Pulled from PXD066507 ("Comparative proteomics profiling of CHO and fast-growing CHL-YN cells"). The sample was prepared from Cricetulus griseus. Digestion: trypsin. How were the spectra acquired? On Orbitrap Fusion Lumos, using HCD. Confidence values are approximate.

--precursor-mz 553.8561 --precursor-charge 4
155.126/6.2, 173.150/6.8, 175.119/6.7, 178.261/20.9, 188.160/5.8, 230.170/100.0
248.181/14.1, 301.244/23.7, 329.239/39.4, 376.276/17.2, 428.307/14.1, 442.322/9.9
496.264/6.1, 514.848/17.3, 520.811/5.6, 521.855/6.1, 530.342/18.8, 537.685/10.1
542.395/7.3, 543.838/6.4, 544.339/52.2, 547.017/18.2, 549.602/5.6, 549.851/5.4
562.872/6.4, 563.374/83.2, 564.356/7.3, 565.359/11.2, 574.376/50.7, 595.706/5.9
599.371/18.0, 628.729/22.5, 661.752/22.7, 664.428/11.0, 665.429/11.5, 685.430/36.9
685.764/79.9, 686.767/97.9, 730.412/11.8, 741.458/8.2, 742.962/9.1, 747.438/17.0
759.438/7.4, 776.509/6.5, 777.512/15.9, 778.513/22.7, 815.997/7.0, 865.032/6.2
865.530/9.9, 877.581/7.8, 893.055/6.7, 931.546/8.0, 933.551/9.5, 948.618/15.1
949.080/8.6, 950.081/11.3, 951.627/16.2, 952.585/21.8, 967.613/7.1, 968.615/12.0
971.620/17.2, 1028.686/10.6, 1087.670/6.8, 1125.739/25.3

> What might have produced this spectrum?
  [TMT6plex]-VVGNMK[TMT6plex]PPK[TMT6plex]PTK[TMT6plex] (confidence 0.99)

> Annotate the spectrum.
whole tag at 230.170, y6++ at 563.374, b6++ at 544.339, y3 at 574.376, b1 at 329.239, y6 at 1125.739, a1 at 301.244, y11+++ at 628.729, b9+++ at 547.017, b4 at 599.371, y5++ at 514.848, y1 at 376.276, b2 at 428.307, b5 at 730.412, y5 at 1028.686, b6 at 1087.670, y10++ at 893.055, y10+++ at 595.706, precursor-NH3++++ at 549.602, precursor-NH3++++ 13C at 549.851

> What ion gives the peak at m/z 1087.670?
The annotation at m/z 1087.670 is b6, which stands for the first 6 residues (VVGNMK), charge 1+.